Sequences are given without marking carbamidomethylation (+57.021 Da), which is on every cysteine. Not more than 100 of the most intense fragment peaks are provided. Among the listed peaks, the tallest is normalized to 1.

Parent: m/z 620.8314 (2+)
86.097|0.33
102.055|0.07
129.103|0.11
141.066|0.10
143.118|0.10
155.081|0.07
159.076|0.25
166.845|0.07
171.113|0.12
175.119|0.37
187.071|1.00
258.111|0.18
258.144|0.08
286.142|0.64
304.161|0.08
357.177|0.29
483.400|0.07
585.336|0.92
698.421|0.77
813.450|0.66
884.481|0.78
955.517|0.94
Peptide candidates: {"GEVAADLPAIER": "99%"}
Elemental formula: C53H89N15O19
Calculated monoisotopic mass: 1239.6459 Da
Precursor mass error: +1.9 ppm
Matched intensity: 95%
Order not shown by the fragments: G1-E2, P8-I10
Fragment assignments:
86.097	immonium L/I
102.055	immonium E
143.118	internal VA-CO
159.076	a2
171.113	internal VA
175.119	y1
187.071	b2
258.111	internal AAD
258.144	a3
286.142	b3
304.161	y2
357.177	b4
585.336	y5
698.421	y6
813.450	y7
884.481	y8
955.517	y9

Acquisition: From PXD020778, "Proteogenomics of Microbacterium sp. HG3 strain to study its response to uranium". Sample source (organism): Microbacterium sp. For digestion, trypsin was used. Mass spectrometer used: Q Exactive HF.